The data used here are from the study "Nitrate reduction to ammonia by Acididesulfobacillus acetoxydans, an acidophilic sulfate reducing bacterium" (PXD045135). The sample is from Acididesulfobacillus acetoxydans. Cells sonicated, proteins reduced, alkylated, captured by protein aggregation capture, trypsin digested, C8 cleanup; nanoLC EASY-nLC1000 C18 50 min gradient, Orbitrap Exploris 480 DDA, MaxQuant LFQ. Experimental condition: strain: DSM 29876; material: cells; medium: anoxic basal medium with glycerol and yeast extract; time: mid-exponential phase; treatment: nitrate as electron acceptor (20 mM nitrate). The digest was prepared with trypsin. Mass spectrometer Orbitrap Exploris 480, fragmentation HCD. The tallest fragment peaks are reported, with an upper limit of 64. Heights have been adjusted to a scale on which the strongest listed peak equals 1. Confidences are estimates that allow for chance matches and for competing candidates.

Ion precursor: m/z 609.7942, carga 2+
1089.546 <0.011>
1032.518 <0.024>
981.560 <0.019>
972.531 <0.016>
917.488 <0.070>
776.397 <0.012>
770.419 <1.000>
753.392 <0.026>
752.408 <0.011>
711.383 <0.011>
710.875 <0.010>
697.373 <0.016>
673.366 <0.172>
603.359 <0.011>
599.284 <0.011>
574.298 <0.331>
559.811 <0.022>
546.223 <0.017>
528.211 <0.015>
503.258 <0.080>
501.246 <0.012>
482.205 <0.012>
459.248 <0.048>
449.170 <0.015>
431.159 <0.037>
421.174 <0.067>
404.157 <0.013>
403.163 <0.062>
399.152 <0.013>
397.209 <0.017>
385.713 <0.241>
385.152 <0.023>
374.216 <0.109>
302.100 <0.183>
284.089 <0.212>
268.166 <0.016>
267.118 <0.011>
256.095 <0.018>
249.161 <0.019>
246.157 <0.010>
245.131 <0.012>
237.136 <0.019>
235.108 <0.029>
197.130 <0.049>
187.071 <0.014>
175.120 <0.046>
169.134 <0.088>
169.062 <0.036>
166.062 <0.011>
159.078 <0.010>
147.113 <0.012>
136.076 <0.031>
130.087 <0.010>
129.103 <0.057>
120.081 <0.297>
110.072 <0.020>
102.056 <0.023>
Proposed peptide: EGDFPVAEGAAR
Confidence: 99%
Monoisotopic mass: 1217.5677 Da; Backbone bonds with an ion: 10 of 11; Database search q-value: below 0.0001; Protein: DegT/DnrJ/EryC1/StrS aminotransferase family (DEACI_0259, A0A8S0VVJ4); Observed mass: 1217.574 Da; Stretches of unproven order: G9-A10
Explained peaks:
| m/z | ion |
|---|---|
| 175.120 | y(1) |
| 246.157 | y(2) |
| 374.216 | y(4) |
| 503.258 | y(5) |
| 574.298 | y(6) |
| 673.366 | y(7) |
| 770.419 | y(8) |
| 385.713 | y(8)²⁺ |
| 917.488 | y(9) |
| 459.248 | y(9)²⁺ |
| 1032.518 | y(10) |
| 1089.546 | y(11) |
| 187.071 | b(2) |
| 302.100 | b(3) |
| 449.170 | b(4) |
| 546.223 | b(5) |
| 752.408 | y(8)-H2O |
| 753.392 | y(8)-NH3 |
| 169.062 | b(2)-H2O |
| 284.089 | b(3)-H2O |
| 431.159 | b(4)-H2O |
| 528.211 | b(5)-H2O |
| 102.056 | a(1) |
| 159.078 | a(2) |
| 421.174 | a(4) |
| 169.134 | int(PV-CO) |
| 197.130 | int(PV) |
| 245.131 | int(FP) |
| 268.166 | int(PVA) |
| 397.209 | int(PVAE) |
| 120.081 | immonium F |